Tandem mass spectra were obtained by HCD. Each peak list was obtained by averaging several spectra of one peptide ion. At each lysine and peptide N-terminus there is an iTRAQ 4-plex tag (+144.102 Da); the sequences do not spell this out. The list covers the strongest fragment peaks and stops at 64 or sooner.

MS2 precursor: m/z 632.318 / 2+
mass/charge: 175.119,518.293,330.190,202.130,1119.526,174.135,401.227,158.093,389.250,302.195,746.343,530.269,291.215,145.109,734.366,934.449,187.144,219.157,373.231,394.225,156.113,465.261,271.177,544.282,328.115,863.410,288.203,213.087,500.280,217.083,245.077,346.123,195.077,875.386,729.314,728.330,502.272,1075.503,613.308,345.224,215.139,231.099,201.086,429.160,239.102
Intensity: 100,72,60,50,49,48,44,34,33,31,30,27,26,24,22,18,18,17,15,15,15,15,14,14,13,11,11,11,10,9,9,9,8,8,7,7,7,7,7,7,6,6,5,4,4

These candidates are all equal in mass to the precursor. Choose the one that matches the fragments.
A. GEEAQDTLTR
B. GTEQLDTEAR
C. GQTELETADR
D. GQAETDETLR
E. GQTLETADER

Final answer: D, GQAETDETLR.

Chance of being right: 99%
Explained peaks: y1 175.119; y4 518.293; b2 330.190; b1 202.130; a1 174.135; b3 401.227; y1-NH3 158.093; y3 389.250; a2 302.195; b6 746.343; b4 530.269; whole tag 145.109; y6 734.366; y8 934.449; int TL-CO 187.144; a3 373.231; y2-NH3 271.177; int ETD-H2O 328.115; y7 863.410; y2 288.203; int ET-H2O 213.087; y4-H2O 500.280; int TD 217.083; int DE 245.077; int ETD 346.123; b7 875.386; b6-NH3 729.314; b6-H2O 728.330; a4 502.272; b5-H2O 613.308; int TL 215.139; int ET 231.099; int AE 201.086